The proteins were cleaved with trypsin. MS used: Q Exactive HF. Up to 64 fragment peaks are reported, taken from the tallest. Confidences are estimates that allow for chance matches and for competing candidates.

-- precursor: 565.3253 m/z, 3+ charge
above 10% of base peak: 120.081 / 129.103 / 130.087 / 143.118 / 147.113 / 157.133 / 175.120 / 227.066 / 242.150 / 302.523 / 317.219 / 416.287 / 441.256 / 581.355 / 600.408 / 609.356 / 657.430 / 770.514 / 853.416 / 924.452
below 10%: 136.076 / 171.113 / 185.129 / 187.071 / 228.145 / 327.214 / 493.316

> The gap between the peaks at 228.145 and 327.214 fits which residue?
Between the peaks lies a gap of 99.069, matching valine (V), for which the residue mass is 99.068.

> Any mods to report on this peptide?
No modification to report.

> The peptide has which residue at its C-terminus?
It is lysine (K).

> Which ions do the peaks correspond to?
147.113 -> y1 +K, 317.219 -> y3 +GL, 416.287 -> y4 +V, 600.408 -> y6 +AL, 657.430 -> y7 +G, 770.514 -> y8 +L, 228.145 -> b2 +RA, 327.214 -> b3 +V, 441.256 -> b5 +GG, 853.416 -> b9, 924.452 -> b10 +A, 129.103 -> y1-H2O, 130.087 -> y1-NH3, 143.118 -> internal AV-CO, 157.133 -> internal AL-CO, 171.113 -> internal AV, 185.129 -> internal AL, 187.071 -> internal DA, 242.150 -> internal ALG

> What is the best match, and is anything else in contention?
1. RAVGGPAEDALGALVGLK [99%]

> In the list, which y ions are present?
y1, y3, y4, y6, y7 and y8.

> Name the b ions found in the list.
b2, b3, b5, b9 and b10.

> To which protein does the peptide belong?
Zinc-dependent metalloprotease (PWF71_10885, A0AAJ5SHG7, Microbacterium maritypicum), residues 347 to 364; it is shared, with other genes numbering 3.

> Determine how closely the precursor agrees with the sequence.
Expected m/z 565.3247; deviation +1.1 ppm.